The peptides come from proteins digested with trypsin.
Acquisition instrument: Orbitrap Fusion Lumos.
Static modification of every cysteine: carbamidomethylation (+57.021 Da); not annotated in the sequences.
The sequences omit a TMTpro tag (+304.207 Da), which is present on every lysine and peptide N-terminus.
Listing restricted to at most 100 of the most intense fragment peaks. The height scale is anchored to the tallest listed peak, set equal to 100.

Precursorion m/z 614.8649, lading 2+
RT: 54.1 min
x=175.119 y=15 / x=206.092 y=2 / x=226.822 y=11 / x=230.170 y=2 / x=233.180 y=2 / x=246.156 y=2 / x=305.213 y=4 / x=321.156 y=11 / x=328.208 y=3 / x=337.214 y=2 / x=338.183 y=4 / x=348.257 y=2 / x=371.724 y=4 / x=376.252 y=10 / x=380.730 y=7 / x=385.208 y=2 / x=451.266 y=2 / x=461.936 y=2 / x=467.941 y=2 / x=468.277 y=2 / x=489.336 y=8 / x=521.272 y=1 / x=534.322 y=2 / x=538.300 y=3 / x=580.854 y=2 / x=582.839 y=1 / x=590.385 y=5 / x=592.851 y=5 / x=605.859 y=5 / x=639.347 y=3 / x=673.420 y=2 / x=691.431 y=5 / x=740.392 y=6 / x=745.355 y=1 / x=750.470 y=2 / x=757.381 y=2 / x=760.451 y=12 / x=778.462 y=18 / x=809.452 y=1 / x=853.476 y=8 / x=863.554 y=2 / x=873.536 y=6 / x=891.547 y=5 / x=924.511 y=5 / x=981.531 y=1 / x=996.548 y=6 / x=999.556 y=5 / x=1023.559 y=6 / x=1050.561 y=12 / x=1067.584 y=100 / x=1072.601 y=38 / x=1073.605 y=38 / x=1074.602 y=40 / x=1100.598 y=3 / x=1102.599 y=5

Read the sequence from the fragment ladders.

A precursor at m/z 614.8649 with charge 2+ means a neutral mass of 1227.715 Da.

Start at 19.018 (water plus a proton) and follow the y series from the C-terminus:
y1 175.119: +156.101 = R
y2 338.183: +163.064 = Y
y3 451.266: +113.083 = L/I
y4 538.300: +87.034 = S
y5 639.347: +101.047 = T
y6 740.392: +101.045 = T
y7 853.476: +113.084 = L/I
Intact peptide (MH+) less the final y ion: 375.25 = A with the terminal +304.21

b-ion ladder, read starting at the N-terminus, from a single proton (1.007):
b1 376.252: +375.245 = A with the terminal +304.21
b2 489.336: +113.084 = L/I
b3 590.385: +101.049 = T
b4 691.431: +101.046 = T
b5 778.462: +87.031 = S
b6 891.547: +113.085 = L/I
End of the b ladder to MH+ - H2O: 319.16 = possibly R + Y (order not shown)

The match is the peptide AITTSIYR. Its calculated mass is 1227.715 Da. The steps do not tell L from I, so the letters chosen there are not shown by the ladders.

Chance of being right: 99%
Interpreted peaks:
175.119: y1
338.183: y2
451.266: y3
538.300: y4
639.347: y5
740.392: y6
853.476: y7
376.252: b1
489.336: b2
590.385: b3
691.431: b4
778.462: b5
891.547: b6
321.156: y2-17
521.272: y4-17
673.420: b4-18
760.451: b5-18
873.536: b6-18
348.257: a1
750.470: a5
863.554: a6
605.859: parent-18^2+
305.213: intact tag